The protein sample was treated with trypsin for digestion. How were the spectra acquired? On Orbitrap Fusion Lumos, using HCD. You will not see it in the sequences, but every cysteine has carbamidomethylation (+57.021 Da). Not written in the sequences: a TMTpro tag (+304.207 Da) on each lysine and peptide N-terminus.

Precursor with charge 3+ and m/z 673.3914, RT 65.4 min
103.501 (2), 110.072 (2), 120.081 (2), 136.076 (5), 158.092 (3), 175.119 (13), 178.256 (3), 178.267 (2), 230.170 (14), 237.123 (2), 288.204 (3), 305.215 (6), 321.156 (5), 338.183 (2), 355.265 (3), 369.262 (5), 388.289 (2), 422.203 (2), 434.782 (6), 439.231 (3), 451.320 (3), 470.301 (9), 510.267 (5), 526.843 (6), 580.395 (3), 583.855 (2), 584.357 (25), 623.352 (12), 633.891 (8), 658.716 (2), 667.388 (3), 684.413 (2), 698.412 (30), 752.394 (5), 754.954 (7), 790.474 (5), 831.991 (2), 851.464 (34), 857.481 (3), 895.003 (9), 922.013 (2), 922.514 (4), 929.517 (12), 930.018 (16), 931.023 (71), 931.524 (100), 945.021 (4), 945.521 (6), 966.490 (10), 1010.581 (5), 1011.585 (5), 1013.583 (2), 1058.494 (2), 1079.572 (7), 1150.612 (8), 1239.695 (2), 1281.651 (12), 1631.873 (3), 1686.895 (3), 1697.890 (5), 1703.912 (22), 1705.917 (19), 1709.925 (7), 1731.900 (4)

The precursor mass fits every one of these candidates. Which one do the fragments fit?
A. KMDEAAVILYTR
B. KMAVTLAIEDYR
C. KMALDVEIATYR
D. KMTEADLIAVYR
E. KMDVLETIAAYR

The answer is C. Matches among the b and y ions: 8 for A, 9 for B, 20 for C, 7 for D and 7 for E.

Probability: 0.99
Fragment annotation:
* 851.464 = y7
* 698.412 = b7++
* 584.357 = b5++
* 175.119 = y1
* 623.352 = y5
* 1281.651 = y11
* 966.490 = y8
* 470.301 = b3++
* 1150.612 = y10
* 633.891 = b6++
* 1079.572 = y9
* 754.954 = b8++
* 434.782 = b2++
* 305.215 = tag ion
* 526.843 = b4++
* 790.474 = b9++
* 510.267 = y4
* 752.394 = y6
* 136.076 = Y immonium
* 369.262 = b1++
* 321.156 = y2-NH3
* 667.388 = parent-H2O+++
* 158.092 = y1-NH3
* 439.231 = y3
* 338.183 = y2
* 831.991 = b10-H2O++
* 422.203 = y3-NH3